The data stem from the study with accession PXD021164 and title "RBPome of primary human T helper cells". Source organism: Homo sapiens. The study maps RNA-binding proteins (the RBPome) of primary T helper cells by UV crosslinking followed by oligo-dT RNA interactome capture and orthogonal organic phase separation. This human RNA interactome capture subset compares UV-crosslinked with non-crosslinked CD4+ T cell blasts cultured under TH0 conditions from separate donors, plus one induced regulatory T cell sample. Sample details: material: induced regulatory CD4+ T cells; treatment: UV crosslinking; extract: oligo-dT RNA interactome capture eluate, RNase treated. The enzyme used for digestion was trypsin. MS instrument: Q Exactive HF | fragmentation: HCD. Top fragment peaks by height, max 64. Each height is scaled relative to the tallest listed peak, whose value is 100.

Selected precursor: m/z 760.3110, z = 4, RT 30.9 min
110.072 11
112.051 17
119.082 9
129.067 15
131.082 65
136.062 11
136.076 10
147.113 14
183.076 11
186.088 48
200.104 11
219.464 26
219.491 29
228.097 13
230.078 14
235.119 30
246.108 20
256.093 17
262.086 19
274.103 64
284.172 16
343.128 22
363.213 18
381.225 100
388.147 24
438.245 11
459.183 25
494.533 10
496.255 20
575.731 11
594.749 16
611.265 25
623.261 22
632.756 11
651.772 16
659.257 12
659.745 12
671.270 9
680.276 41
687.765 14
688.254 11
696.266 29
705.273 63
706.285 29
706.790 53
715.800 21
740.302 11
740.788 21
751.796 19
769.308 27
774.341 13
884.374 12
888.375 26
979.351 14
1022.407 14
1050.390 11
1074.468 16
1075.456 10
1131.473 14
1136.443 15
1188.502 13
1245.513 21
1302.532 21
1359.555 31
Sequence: (cam)-TDNAGDQHGGGGGGGGGAGAAGGGGGGENYDDPHK
Confidence: 75%
Peak identities: [(110.072, "imm. H"), (129.067, "int. AG"), (131.082, "a_1+"), (136.076, "imm. Y"), (147.113, "y_1+"), (186.088, "int. NA"), (200.104, "int. AGA"), (230.078, "int. DN"), (235.119, "int. PH"), (246.108, "a_2+"), (256.093, "b_2-H2O+"), (274.103, "b_2+"), (284.172, "y_2+"), (363.213, "y_3-H2O+"), (381.225, "y_3+"), (388.147, "b_3+"), (459.183, "b_4+"), (496.255, "y_4+"), (594.749, "y_11++"), (623.261, "y_12++"), (651.772, "y_13++"), (671.270, "y_14-H2O++"), (680.276, "y_14++"), (696.266, "b_17-H2O++"), (705.273, "b_17++"), (706.790, "y_15-H2O++"), (715.800, "y_15++"), (740.788, "b_18++"), (769.308, "b_19++"), (774.341, "y_6+"), (884.374, "y_32+++"), (1050.390, "b_11-NH3+"), (1131.473, "y_10+"), (1188.502, "y_11+"), (1245.513, "y_12+"), (1302.532, "y_13+"), (1359.555, "y_14+")]